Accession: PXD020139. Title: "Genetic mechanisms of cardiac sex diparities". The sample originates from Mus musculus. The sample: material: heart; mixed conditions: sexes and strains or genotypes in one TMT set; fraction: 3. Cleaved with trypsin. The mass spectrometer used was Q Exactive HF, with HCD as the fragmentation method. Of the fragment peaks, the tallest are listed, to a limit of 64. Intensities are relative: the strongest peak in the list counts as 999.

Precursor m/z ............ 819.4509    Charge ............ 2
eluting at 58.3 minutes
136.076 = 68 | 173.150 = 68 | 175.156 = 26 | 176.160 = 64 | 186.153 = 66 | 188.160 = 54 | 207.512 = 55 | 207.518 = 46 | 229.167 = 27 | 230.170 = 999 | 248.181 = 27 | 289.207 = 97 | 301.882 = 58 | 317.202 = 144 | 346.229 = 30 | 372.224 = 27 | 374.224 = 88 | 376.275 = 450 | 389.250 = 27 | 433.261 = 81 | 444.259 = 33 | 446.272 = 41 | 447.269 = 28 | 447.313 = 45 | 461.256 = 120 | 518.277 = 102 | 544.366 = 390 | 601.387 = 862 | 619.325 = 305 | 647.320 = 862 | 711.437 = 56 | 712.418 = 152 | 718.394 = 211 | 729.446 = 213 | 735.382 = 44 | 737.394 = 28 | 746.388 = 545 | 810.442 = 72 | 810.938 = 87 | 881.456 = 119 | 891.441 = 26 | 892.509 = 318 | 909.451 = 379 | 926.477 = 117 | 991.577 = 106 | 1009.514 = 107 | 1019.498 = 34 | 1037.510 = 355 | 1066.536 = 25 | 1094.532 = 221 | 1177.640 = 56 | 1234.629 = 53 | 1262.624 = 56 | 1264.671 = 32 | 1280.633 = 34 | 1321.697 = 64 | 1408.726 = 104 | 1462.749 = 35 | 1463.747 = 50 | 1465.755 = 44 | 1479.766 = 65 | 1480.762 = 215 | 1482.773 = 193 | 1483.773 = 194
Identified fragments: 376.275 (y(1) +K[+229.1629]); 447.313 (y(2) +A); 544.366 (y(3) +P); 601.387 (y(4) +G); 729.446 (y(5) +Q); 892.509 (y(6) +Y); 991.577 (y(7) +V); 1177.640 (y(9) +GE); 1264.671 (y(10) +S); 1321.697 (y(11) +G); 317.202 (b(1) +[+229.1629]-S); 374.224 (b(2) +G); 461.256 (b(3) +S); 518.277 (b(4) +G); 647.320 (b(5) +E); 746.388 (b(6) +V); 909.451 (b(7) +Y); 1037.510 (b(8) +Q); 1094.532 (b(9) +G); 1262.624 (b(11) +PA); 712.418 (y(5)-NH3); 891.441 (b(7)-H2O); 1019.498 (b(8)-H2O); 289.207 (a(1)); 346.229 (a(2)); 433.261 (a(3)); 619.325 (a(5)); 718.394 (a(6)); 881.456 (a(7)); 1009.514 (a(8)); 1066.536 (a(9)); 1234.629 (a(11)); 810.442 (precursor-H2O++); 810.938 (precursor-NH3++); 136.076 (imm. Y); 230.170 (tag ion)
ID: [+229.1629]-SGSGEVYQGPAK[+229.1629]
Conf.: confident, 99%
Molecular formula: C66[13C]8H118N16[15N]2O23
Calculated mass: 1636.8826 Da
Cleavages seen: 11 of 11
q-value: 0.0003
From protein: Peroxisomal multifunctional enzyme type 2 (Hsd17b4, P51660)
Protein positions: 669-680
Organism: Mus musculus
Neutral mass: 1636.887 Da
Stretches of unproven order: none